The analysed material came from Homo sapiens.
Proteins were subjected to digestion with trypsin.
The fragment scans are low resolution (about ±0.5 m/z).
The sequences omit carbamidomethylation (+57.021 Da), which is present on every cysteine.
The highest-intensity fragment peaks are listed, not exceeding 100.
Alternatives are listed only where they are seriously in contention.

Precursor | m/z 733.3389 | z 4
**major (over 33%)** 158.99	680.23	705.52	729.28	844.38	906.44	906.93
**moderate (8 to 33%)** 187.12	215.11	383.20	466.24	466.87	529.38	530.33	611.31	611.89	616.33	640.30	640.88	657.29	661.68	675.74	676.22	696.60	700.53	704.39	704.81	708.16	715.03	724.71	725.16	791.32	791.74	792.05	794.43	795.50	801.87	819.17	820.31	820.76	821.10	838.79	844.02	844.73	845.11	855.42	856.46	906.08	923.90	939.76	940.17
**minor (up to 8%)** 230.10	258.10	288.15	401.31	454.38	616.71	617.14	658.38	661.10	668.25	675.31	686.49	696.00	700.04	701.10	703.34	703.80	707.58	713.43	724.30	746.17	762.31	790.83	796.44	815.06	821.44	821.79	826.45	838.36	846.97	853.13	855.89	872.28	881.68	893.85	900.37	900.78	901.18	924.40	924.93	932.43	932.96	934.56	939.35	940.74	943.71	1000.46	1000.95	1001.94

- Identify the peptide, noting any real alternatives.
  LTWASHEKMHEGDEGPGHHHKPGLGEG
Reliability: firm, 99%

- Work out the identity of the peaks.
  m/z 529.38: y6
m/z 657.29: y7
m/z 794.43: y8
m/z 466.24: y9 2+
m/z 790.83: y16 2+
m/z 923.90: y18 2+
m/z 844.38: y24 3+
m/z 906.44: y25 3+
m/z 215.11: b2
m/z 401.31: b3
m/z 611.31: b10 2+
m/z 675.74: b11 2+
m/z 704.39: b12 2+
m/z 826.45: b14 2+
m/z 1000.46: b18 2+
m/z 383.20: b3-H2O
m/z 187.12: a2 or y2-H2O
m/z 640.30: y13 2+ or y7-NH3
m/z 729.28: p-H2O 4+
m/z 158.99: imm W
m/z 530.33: y6 isotope

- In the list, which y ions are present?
  y6, y7, y8, y9, y16, y18, y24 and y25.

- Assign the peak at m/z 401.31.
  The peak at m/z 401.31 comes from b3, that is, the first 3 residues (LTW), charge 1+.

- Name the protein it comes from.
  Protein S100-A9 (S100A9, P06702), residues 86 to 112.